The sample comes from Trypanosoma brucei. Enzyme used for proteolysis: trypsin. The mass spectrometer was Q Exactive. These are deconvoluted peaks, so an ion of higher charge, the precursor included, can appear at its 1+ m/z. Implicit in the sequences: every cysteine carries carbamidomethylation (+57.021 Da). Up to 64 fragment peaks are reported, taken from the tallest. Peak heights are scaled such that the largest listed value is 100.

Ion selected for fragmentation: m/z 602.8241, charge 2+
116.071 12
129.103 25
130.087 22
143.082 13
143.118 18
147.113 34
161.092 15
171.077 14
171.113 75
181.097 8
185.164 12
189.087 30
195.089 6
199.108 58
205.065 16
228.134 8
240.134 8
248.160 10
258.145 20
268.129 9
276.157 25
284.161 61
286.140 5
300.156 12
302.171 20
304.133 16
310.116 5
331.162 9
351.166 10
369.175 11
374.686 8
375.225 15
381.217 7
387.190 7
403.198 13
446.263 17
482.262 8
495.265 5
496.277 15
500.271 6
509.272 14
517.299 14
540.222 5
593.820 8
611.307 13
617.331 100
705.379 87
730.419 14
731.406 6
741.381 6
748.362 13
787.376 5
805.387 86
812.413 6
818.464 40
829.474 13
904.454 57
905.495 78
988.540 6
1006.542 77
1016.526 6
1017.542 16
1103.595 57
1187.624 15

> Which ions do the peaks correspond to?
* 705.379 = y7
* 905.495 = y9
* 1006.542 = y10
* 171.113 = a2
* 284.161 = int. TSL-18
* 199.108 = b2
* 1103.595 = y11
* 818.464 = y8
* 147.113 = y1
* 189.087 = int. TS
* 129.103 = y1-18
* 276.157 = y2
* 130.087 = y1-17
* 258.145 = y2-18
* 302.171 = int. TSL
* 446.263 = y4
* 375.225 = y3
* 161.092 = int. TS-28
* 171.077 = int. TS-18
* 517.299 = y5
* 143.082 = int. AA
* 300.156 = b3
* 369.175 = b4-18
* 331.162 = int. STAA
* 268.129 = int. PTS-18
* 482.262 = b5-18
* 593.820 = p-18^2
* 181.097 = b2-18
* 387.190 = b4
* 812.413 = b9-18
* 988.540 = y10-18
* 741.381 = b8-18
* 500.271 = b5
* 286.140 = int. PTS
* 495.265 = y10-17^2

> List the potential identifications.
TPTSLSTAAVEK [99%]

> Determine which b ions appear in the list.
b2, b3, b4 and b5.